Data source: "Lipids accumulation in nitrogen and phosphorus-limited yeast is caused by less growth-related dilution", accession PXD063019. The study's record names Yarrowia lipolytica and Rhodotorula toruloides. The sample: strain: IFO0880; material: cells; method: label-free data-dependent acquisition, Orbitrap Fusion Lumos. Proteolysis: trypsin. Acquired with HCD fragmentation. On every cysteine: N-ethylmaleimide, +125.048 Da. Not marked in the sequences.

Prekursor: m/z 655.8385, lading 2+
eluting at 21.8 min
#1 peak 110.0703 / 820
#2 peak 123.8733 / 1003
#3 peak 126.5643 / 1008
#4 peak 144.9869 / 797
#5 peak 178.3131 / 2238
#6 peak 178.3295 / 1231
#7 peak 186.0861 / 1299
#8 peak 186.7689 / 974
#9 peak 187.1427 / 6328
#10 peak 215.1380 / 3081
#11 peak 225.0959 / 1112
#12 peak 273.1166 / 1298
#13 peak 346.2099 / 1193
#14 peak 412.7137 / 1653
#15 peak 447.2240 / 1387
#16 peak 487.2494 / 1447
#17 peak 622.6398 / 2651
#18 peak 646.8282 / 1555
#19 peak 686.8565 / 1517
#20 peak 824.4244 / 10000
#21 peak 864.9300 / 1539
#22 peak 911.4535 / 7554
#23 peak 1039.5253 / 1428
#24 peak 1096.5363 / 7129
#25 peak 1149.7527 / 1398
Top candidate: TLGQSPNASPNPK
Match probability: 90%
Calculated mass: 1309.6626 Da
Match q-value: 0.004
Source protein: DNA damage-inducible protein 1 (FGENESH: predicted gene_1.133, A0A0K3C6L5)
Location: 375-387
Taxon: Rhodotorula toruloides
Observed mass: 1309.662 Da
Ion assignments:
#1 peak 110.0703 / 820 = n/a
#2 peak 123.8733 / 1003 = n/a
#3 peak 126.5643 / 1008 = n/a
#4 peak 144.9869 / 797 = n/a
#5 peak 178.3131 / 2238 = n/a
#6 peak 178.3295 / 1231 = n/a
#7 peak 186.0861 / 1299 = int. GQ
#8 peak 186.7689 / 974 = n/a
#9 peak 187.1427 / 6328 = a2
#10 peak 215.1380 / 3081 = b2
#11 peak 225.0959 / 1112 = n/a
#12 peak 273.1166 / 1298 = int. GQS
#13 peak 346.2099 / 1193 = n/a
#14 peak 412.7137 / 1653 = y8^2
#15 peak 447.2240 / 1387 = y9-H2O^2
#16 peak 487.2494 / 1447 = b5
#17 peak 622.6398 / 2651 = n/a
#18 peak 646.8282 / 1555 = prec-H2O^2
#19 peak 686.8565 / 1517 = n/a
#20 peak 824.4244 / 10000 = y8
#21 peak 864.9300 / 1539 = n/a
#22 peak 911.4535 / 7554 = y9
#23 peak 1039.5253 / 1428 = n/a
#24 peak 1096.5363 / 7129 = y11
#25 peak 1149.7527 / 1398 = n/a